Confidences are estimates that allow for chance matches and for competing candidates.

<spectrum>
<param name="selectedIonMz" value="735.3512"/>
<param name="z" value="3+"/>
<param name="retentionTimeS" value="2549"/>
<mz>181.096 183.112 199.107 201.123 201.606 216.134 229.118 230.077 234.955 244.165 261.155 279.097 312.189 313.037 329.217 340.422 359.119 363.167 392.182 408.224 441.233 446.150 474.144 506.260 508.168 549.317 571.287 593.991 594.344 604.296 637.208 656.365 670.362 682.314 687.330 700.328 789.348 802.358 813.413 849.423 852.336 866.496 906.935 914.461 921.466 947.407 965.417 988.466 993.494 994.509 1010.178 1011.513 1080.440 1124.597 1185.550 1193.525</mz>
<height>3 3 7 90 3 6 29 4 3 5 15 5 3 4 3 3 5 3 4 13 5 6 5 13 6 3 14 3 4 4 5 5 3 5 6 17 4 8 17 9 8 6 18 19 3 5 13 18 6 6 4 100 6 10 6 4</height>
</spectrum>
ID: DLYDNDESKIPTIEYFGGK
Confidence: 0.99
Also possible: none close
Modifications: none | Molecular formula: C99H146N22O35 | Matched intensity: 81% | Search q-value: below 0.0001 | Protein: Fatty acid synthase subunit beta (CTHT_0037750, G0S867) | Measured neutral mass: 2203.032 Da
Assigned peaks: 181.096 (PT-H2O internal); 199.107 (PT internal); 201.123 (a2+); 216.134 (SK internal); 229.118 (b2+); 230.077 (DN internal); 261.155 (y3+); 279.097 (YD internal); 312.189 (IPT internal); 329.217 (SKI internal); 359.119 (NDE internal); 392.182 (b3+); 408.224 (y4+); 441.233 (PTIE internal); 446.150 (NDES internal); 474.144 (DNDE internal); 506.260 (y9++); 508.168 (YDND internal); 571.287 (y5+); 604.296 (PTIEY internal); 670.362 (y12++); 682.314 (y6-H2O+); 700.328 (y6+); 813.413 (y7+); 849.423 (y15++); 906.935 (y16++); 914.461 (y8+); 988.466 (y17++); 993.494 (y9-H2O+); 1011.513 (y9+); 1080.440 (b9+); 1124.597 (y10+); 1193.525 (b10+)

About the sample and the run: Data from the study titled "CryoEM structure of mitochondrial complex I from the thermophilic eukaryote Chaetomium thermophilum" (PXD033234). Organism(s): Thermochaetoides thermophila. Protease for the digest: trypsin. How were the spectra acquired? On Orbitrap Fusion Lumos, using HCD.